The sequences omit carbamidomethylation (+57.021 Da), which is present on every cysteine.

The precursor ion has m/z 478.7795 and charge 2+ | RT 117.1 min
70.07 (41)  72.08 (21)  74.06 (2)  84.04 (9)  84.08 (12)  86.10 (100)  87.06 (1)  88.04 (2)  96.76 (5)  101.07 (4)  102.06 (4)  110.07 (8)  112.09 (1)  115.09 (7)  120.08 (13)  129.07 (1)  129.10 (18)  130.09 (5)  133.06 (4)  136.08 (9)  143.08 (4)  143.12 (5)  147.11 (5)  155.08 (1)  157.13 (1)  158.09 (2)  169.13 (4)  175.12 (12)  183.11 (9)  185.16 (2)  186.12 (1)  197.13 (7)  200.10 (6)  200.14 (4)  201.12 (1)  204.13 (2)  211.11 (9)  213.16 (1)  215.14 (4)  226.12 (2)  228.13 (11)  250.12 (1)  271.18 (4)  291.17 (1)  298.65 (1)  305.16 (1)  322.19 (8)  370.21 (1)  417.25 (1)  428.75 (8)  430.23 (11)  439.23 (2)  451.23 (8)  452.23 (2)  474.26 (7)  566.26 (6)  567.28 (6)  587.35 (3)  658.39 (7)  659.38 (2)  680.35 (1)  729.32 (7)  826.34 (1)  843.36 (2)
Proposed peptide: AAGVAIGLER (0.99)
Molecular formula: C41H73N13O13
Matched intensity: 41%
Bond coverage: 7 of 9
Protein match: UDP-glucuronosyltransferase (TRIADDRAFT_13360, B3RST3)
Order not shown by the fragments: L8-E9
Fragment assignments:
| m/z | ion |
|---|---|
| 175.12 | y1 |
| 417.25 | y3 |
| 474.26 | y4 |
| 587.35 | y5 |
| 658.39 | y6 |
| 143.08 | b2 |
| 200.10 | b3 |
| 370.21 | b5 |
| 158.09 | y1-NH3 |
| 115.09 | a2 |
| 72.08 | imm(V) |
| 84.04 | imm(E-H2O) |
| 86.10 | imm(L/I) |
| 102.06 | imm(E) |
| 112.09 | imm(R-NH3) |
Apparently also in the isolation window: LNYDEFR/2 at m/z 478.73, with b2 228.13, y2 322.19, y3 451.23, y4 566.26, y5 729.32, y6 843.36

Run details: Sample: Trichoplax sp. H2. The sample: material: whole animals. The proteins were cleaved with trypsin. For these measurements the instrument was Q Exactive and fragmentation was done by HCD.